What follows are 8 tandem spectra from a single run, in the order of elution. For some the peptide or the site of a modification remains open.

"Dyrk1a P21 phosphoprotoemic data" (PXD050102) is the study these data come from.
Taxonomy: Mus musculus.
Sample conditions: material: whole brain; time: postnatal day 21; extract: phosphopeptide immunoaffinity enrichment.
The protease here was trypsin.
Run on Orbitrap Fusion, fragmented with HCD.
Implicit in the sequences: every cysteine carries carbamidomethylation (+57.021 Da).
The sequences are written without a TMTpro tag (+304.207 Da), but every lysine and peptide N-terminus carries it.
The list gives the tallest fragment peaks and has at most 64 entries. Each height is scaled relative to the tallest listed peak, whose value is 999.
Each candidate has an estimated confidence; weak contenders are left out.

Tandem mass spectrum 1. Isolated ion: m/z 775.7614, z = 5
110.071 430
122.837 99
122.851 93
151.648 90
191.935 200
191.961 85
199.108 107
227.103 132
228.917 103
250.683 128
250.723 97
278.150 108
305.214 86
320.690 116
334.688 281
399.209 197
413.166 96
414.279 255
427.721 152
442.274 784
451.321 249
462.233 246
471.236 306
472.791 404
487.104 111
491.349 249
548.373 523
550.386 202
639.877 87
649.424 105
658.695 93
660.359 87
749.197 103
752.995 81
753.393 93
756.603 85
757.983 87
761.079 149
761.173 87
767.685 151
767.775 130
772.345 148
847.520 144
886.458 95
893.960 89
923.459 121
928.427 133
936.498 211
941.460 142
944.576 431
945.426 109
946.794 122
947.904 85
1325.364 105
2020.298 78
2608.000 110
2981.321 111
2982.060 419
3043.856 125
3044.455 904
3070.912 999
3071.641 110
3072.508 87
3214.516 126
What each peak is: 451.32 y1, 548.37 y2, 649.42 y3, 847.52 y5, 944.58 y6, 472.79 y6^2, 442.27 b1, 334.69 b3^2, 399.21 b4^2, 427.72 b5^2, 941.46 b6, 471.24 b6^2, 639.88 y10-H3PO4^2, 936.50 y16-H3PO4^2, 923.46 b6-H2O, 462.23 b6-H2O^2, 414.28 a1, 199.11 int(PT), 227.10 int(PE), 413.17 int(PEEG), 110.07 imm H, 305.21 whole tag
Best hit: HPEEGSPMSDGNPEHPSGQSHGPPT(+79.97)PPTTPK
Confidence: 55%
Alternatives: HPEEGSPMSDGNPEHPSGQS(+79.97)HGPPTPPTTPK, 15%; HPEEGSPMSDGNPEHPS(+79.97)GQSHGPPTPPTTPK, 15%
Same sequence; the site is what is uncertain.

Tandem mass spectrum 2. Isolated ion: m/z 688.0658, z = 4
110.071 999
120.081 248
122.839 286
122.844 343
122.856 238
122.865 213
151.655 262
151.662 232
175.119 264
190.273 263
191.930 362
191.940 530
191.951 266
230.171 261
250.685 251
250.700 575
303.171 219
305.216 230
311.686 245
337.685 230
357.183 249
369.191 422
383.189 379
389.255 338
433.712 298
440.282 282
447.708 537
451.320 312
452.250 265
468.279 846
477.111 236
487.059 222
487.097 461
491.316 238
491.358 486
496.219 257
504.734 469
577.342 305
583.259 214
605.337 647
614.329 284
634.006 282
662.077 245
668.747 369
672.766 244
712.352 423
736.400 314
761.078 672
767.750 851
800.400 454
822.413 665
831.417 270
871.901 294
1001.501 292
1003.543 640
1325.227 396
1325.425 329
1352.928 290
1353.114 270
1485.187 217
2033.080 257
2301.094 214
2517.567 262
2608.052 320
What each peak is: 175.12 y1, 389.26 y3, 468.28 b1, 605.34 b2, 303.17 b2^2, 383.19 b3^2, 447.71 b4^2, 504.73 b5^2, 822.41 y15-H3PO4^2, 440.28 a1, 577.34 a2, 110.07 imm H, 305.22 whole tag
Best hit: YHCENPASCRSPTLST(+79.97)DTLR
Confidence: 45%
Alternatives: YHCENPASCRS(+79.97)PTLSTDTLR, 35%; YHCENPAS(+79.97)CRSPTLSTDTLR, 5%
Same sequence; the site is what is uncertain.

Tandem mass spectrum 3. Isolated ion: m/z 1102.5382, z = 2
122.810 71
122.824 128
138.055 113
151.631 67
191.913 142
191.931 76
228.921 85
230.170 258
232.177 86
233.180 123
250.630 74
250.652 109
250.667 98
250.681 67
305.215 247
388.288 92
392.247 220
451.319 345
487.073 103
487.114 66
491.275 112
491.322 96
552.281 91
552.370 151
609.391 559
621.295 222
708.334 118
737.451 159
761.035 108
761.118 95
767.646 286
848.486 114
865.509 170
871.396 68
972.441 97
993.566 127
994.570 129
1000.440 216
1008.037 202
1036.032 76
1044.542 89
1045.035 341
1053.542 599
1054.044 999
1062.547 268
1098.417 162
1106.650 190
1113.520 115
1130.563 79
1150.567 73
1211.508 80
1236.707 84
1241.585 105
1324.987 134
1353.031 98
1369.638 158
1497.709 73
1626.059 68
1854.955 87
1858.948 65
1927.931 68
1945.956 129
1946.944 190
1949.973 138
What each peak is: 451.32 y1, 552.37 y2, 609.39 y3, 737.45 y4, 865.51 y5, 993.57 y6, 1106.65 y7, 392.25 b1, 552.28 b2, 1098.42 b6, 1211.51 b7, 848.49 y5-NH3, 621.30 b3-H3PO4, 708.33 b4-H3PO4, 871.40 b5-H3PO4, 1000.44 b6-H3PO4, 1113.52 b7-H3PO4, 1241.59 b8-H3PO4, 1369.64 b9-H3PO4, 1497.71 b10-H3PO4, 1053.54 prec-H3PO4^2, 305.22 whole tag, 994.57 y6+i, 1054.04 prec-H3PO4^2+i
Best hit: SCS(+79.97)SYELQQQGTK
Confidence: 90%
Alternatives: SCSS(+79.97)YELQQQGTK, 5%
Same sequence; the site is what is uncertain.

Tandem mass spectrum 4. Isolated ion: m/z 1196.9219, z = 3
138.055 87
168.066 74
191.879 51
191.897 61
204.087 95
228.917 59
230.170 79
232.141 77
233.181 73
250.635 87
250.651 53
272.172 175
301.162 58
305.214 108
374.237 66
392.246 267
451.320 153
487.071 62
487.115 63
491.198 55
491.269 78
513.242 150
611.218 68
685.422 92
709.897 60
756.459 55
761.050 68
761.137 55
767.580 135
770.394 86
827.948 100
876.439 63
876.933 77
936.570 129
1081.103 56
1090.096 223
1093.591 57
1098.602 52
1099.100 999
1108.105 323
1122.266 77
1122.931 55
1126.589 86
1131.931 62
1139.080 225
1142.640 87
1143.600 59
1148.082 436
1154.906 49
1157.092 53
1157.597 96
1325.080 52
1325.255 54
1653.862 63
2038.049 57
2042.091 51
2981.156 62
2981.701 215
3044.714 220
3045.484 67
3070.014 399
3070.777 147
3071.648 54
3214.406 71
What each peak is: 451.32 y1, 936.57 y6, 770.39 y11^2, 876.44 y13^2, 392.25 b1, 685.42 b4, 756.46 b5, 1142.64 y8-H3PO4, 1653.86 y13-H3PO4, 305.21 whole tag, 876.93 y13^2+i
Best hit: SPPVAM(+15.99)ETASTGM(+15.99)AAVPDALDHS(+79.97)PSSTLK
Confidence: 90%

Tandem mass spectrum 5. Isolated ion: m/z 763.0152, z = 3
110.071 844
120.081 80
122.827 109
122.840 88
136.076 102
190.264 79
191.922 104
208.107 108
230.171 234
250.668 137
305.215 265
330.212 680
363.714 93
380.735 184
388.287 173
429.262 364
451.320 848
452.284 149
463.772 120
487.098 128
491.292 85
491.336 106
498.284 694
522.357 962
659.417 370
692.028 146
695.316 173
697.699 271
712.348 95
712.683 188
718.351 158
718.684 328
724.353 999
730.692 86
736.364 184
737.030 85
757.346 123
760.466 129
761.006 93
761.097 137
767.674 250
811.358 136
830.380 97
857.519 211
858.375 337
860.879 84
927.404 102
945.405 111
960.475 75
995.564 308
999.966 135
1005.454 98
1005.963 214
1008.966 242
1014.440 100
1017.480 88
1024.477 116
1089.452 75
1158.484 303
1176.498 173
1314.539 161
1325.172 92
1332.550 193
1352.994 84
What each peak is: 451.32 y1, 522.36 y2, 659.42 y3, 330.21 y3^2, 760.47 y4, 380.74 y4^2, 857.52 y5, 429.26 y5^2, 452.28 b1, 695.32 b2, 858.38 b3, 945.41 b4, 1089.45 b6, 1176.50 b7, 463.77 y6-H3PO4^2, 927.40 b4-H2O, 1014.44 b5-H2O, 1158.48 b7-H2O, 1332.55 b9-H3PO4, 830.38 a3, 757.35 prec-NH3^3, 110.07 imm H, 120.08 imm F, 136.08 imm Y, 305.22 whole tag
Best hit: FY(+79.97)YSSGSSS(+79.97)PTHAK
Confidence: 95%

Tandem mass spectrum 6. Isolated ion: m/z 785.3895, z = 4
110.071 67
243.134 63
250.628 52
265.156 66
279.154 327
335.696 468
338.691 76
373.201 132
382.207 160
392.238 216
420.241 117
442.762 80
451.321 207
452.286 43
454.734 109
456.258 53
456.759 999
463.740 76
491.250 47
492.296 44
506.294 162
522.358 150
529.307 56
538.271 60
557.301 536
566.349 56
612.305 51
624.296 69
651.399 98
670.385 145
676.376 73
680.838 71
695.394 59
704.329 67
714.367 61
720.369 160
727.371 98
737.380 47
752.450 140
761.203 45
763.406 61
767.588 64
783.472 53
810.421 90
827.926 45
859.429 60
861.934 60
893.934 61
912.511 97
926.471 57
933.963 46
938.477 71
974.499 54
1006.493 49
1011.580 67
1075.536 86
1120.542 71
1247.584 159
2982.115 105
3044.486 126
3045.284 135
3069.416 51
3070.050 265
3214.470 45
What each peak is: 451.32 y1, 566.35 y2, 695.39 y3, 810.42 y4, 938.48 y5, 1075.54 y6, 538.27 y6^2, 1247.58 y8, 624.30 y8^2, 680.84 y9^2, 737.38 y10^2, 859.43 y12^2, 420.24 b1, 557.30 b2, 279.15 b2^2, 670.39 b3, 335.70 b3^2, 783.47 b4, 392.24 b4^2, 912.51 b5, 456.76 b5^2, 1011.58 b6, 506.29 b6^2, 893.93 y13-H3PO4^2, 529.31 a2, 243.13 int(IE), 110.07 imm H
Best hit: DHIIEVVGSS(+79.97)M(+15.99)PLIGDHQDEDK
Confidence: 85%
Alternatives: DHIIEVVGS(+79.97)SM(+15.99)PLIGDHQDEDK, 10%
Same sequence; the site is what is uncertain.

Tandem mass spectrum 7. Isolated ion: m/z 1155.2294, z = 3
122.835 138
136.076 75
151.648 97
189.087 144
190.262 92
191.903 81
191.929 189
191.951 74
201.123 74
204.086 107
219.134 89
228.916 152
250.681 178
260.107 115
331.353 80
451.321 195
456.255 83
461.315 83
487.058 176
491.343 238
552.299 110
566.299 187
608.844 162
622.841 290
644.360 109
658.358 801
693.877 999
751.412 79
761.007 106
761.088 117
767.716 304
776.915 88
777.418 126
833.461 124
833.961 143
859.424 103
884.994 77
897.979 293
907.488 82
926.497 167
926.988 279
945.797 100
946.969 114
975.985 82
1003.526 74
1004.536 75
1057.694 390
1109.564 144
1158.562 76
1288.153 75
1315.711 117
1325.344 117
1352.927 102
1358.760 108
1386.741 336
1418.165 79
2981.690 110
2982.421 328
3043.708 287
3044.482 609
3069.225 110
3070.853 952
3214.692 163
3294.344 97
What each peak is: 219.13 y2, 461.32 b1, 456.26 b5^2, 566.30 b7^2, 622.84 b8^2, 1315.71 b9, 658.36 b9^2, 1386.74 b10, 693.88 b10^2, 946.97 b14^2, 1158.56 b19^2, 201.12 y2-H2O, 776.92 b12-H3PO4^2, 833.46 b13-H3PO4^2, 897.98 b14-H3PO4^2, 926.50 b15-H3PO4^2, 1003.53 b17-H3PO4^2, 1109.56 b19-H3PO4^2, 1358.76 a10, 136.08 imm Y, 777.42 b12-H3PO4^2+i, 833.96 b13-H3PO4^2+i
Best hit: RPSHEGYLAAPS(+79.97)LEGPGPDGDGQMQLVTSL
Confidence: 90%

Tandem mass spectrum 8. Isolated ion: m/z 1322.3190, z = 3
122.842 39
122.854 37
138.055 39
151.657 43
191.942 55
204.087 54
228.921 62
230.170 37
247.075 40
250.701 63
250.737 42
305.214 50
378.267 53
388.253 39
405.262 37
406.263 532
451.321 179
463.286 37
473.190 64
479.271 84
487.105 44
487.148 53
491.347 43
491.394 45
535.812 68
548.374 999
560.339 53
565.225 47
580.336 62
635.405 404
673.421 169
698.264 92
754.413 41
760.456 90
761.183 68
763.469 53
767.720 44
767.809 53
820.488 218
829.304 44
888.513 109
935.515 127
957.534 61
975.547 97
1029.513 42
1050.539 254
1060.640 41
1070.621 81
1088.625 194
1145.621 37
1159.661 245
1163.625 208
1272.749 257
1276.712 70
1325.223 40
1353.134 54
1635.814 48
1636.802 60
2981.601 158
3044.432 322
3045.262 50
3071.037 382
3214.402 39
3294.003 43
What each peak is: 451.32 y1, 548.37 y2, 635.41 y3, 763.47 y4, 820.49 y5, 935.52 y6, 1050.54 y7, 1163.63 y8, 1276.71 y9, 1635.81 y12, 406.26 b1, 560.34 b3, 673.42 b4, 760.46 b5, 888.51 b6, 975.55 b7, 1088.63 b8, 1159.66 b9, 1272.75 b10, 1145.62 y8-H2O, 957.53 b7-H2O, 1070.62 b8-H2O, 378.27 a1, 1060.64 a8, 247.08 int(DM), 473.19 int(IDDE), 305.21 whole tag
Best hit: TPGLSQSLALSSDES(+79.97)LDMIDDEILDDGQSPK
Confidence: 35%
Alternatives: TPGLSQSLALSS(+79.97)DESLDMIDDEILDDGQSPK, 35%; TPGLSQSLALS(+79.97)SDESLDMIDDEILDDGQSPK, 25%
Same sequence; the site is what is uncertain.